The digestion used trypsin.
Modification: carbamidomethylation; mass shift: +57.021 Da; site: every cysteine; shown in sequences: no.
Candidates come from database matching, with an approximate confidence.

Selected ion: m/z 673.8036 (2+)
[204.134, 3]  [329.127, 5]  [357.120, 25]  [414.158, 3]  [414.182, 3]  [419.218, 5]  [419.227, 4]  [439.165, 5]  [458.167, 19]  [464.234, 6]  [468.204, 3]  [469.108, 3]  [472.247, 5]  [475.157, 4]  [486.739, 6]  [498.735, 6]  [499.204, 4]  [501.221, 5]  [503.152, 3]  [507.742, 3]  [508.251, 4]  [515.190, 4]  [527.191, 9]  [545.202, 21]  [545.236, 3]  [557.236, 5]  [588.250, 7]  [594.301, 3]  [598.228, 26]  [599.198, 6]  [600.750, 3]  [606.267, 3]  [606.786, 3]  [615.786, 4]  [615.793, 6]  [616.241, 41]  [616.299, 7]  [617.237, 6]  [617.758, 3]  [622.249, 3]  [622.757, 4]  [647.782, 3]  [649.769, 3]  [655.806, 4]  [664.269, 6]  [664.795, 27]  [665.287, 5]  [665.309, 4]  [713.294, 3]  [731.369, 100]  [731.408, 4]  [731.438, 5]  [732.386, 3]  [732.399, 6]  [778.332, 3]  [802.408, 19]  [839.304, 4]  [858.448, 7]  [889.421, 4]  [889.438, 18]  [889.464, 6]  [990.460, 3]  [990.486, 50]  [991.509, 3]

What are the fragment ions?
731.369 is y7; 990.486 is y10; 616.241 is b5; 664.795 is parent-H2O 2+; 598.228 is b5-H2O; 357.120 is b2; 545.202 is b4; 458.167 is b3; 802.408 is y8; 889.438 is y9; 527.191 is b4-H2O; 616.299 is y6-H2O; 486.739 is y10-H2O 2+; 665.287 is parent-NH3 2+; 329.127 is a2; 419.227 is y4; 204.134 is y2; 503.152 is Y(ph)TSA internal; 713.294 is b6

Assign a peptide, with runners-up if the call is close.
#1 LY(ph)TSAPNTSQGK (confidence 0.99)